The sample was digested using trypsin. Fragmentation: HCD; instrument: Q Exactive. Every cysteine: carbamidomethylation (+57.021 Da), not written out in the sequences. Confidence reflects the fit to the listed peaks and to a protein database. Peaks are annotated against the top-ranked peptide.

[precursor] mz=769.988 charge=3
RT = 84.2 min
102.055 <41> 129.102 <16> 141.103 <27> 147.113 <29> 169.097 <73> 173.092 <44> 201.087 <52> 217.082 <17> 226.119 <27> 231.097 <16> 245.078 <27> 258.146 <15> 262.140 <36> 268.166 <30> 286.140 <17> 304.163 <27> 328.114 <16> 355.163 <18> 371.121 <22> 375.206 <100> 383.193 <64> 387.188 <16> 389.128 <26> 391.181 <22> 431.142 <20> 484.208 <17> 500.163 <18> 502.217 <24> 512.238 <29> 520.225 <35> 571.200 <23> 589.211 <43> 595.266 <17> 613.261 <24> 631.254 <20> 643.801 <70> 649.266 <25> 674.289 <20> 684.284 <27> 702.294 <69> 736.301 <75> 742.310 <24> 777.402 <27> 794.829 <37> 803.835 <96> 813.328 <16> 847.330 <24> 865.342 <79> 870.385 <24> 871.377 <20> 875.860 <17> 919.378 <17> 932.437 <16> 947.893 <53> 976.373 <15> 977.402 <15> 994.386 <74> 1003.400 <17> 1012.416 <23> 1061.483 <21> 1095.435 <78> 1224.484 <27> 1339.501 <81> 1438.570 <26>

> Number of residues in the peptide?
Peptide length = 21 residues.

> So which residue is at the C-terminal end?
K (lysine).

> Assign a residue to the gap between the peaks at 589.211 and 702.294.
It works out to 113.083, which fits leucine or isoleucine (L/I) (residue mass 113.084).

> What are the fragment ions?
147.11 y1 | 262.14 y2 | 391.18 y3 | 520.23 y4 | 649.27 y5 | 736.30 y6 | 865.34 y7 | 994.39 y8 | 1095.44 y9 | 1224.48 y10 | 1339.50 y11 | 1438.57 y12 | 803.84 y14 2+ | 201.09 b2 | 431.14 b4 | 589.21 b6 | 702.29 b7 | 870.39 b9 | 129.10 y1-H2O | 502.22 y4-H2O | 631.25 y5-H2O | 847.33 y7-H2O | 976.37 y8-H2O | 794.83 y14-H2O 2+ | 500.16 b5-H2O | 571.20 b6-H2O | 684.28 b7-H2O | 173.09 a2 | 141.10 int(PA-CO) | 169.10 int(PA) | 217.08 int(ES) | 231.10 int(ET) | 245.08 int(ED) | 268.17 int(PAV) | 286.14 int(AVD) | 383.19 int(PAVD) | 387.19 int(DSAL) | 389.13 int(DDSA) | 512.24 int(PAVDE) | 102.06 E immonium

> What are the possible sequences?
1) AEDDSALPAVDETEESEEEDK (very strong, 99%)